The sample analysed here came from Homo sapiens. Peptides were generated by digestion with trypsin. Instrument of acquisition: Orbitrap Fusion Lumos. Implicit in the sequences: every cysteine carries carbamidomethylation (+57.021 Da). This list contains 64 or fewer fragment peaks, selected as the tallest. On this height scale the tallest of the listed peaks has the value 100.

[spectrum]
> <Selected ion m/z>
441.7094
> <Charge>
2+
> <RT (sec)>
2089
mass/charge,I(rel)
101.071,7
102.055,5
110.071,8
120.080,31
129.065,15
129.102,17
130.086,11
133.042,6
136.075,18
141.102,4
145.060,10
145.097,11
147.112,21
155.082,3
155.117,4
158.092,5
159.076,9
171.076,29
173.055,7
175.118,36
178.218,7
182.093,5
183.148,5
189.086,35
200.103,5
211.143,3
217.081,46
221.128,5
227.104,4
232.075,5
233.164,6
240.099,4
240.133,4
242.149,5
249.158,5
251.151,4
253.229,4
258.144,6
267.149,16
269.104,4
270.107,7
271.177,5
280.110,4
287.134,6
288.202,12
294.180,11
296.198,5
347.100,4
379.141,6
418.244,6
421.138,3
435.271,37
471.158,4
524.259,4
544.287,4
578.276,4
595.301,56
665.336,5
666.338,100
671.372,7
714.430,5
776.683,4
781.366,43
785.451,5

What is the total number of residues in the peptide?
Number of residues: 7.

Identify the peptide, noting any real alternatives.
- TDACFIR (0.99)

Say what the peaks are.
666.338	y5
595.301	y4
217.081	b2
781.366	y6
435.271	y3
175.118	y1
189.086	a2
120.080	imm(F)
288.202	y2
270.107	b3-H2O
379.141	int(ACF)
418.244	y3-NH3
133.042	imm(C(cam))
271.177	y2-NH3
158.092	y1-NH3
232.075	int(AC)
578.276	y4-NH3
347.100	int(DAC)

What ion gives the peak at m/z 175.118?
The m/z 175.118 peak is y1, meaning the last residue (R), charge 1+.

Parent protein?
26S proteasome regulatory subunit 7 (PSMC2, P35998), residues 233 to 239.

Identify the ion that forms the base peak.
The peak at m/z 666.338 is y5: the last 5 residues (ACFIR), charge 1+.